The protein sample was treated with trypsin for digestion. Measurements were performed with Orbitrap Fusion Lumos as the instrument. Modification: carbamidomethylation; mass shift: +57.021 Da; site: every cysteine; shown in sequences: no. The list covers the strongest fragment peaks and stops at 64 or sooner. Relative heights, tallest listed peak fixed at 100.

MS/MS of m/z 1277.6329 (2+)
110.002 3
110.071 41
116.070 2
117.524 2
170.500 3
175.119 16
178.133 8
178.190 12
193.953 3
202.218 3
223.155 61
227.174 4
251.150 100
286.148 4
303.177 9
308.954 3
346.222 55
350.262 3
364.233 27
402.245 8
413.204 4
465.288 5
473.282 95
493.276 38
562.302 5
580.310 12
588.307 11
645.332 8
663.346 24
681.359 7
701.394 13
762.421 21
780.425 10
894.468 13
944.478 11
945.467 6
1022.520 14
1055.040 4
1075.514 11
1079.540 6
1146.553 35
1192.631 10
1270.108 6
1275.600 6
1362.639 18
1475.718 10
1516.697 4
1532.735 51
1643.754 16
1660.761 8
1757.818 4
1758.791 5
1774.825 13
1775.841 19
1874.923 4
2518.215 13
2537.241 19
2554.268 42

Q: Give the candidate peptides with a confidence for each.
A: HLLESTVNQGLSEAMNELDAVQR
Certainty: 0.99

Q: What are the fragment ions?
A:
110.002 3 unknown
110.071 41 imm. H
116.070 2 unknown
117.524 2 unknown
170.500 3 unknown
175.119 16 y1
178.133 8 unknown
178.190 12 unknown
193.953 3 unknown
202.218 3 unknown
223.155 61 a2
227.174 4 int(LL)
251.150 100 b2
286.148 4 y2-NH3
303.177 9 y2
308.954 3 unknown
346.222 55 b3-H2O
350.262 3 unknown
364.233 27 b3
402.245 8 y3
413.204 4 unknown
465.288 5 unknown
473.282 95 y4
493.276 38 b4
562.302 5 b5-H2O
580.310 12 b5
588.307 11 y5
645.332 8 unknown
663.346 24 b6-H2O
681.359 7 b6
701.394 13 y6
762.421 21 b7-H2O
780.425 10 b7
894.468 13 b8
944.478 11 y8
945.467 6 unknown
1022.520 14 b9
1055.040 4 unknown
1075.514 11 y9
1079.540 6 b10
1146.553 35 y10
1192.631 10 b11
1270.108 6 unknown
1275.600 6 y11
1362.639 18 y12
1475.718 10 y13
1516.697 4 unknown
1532.735 51 y14
1643.754 16 y15-NH3
1660.761 8 unknown
1757.818 4 y16-NH3
1758.791 5 unknown
1774.825 13 y16
1775.841 19 y16 isotope
1874.923 4 unknown
2518.215 13 unknown
2537.241 19 unknown
2554.268 42 prec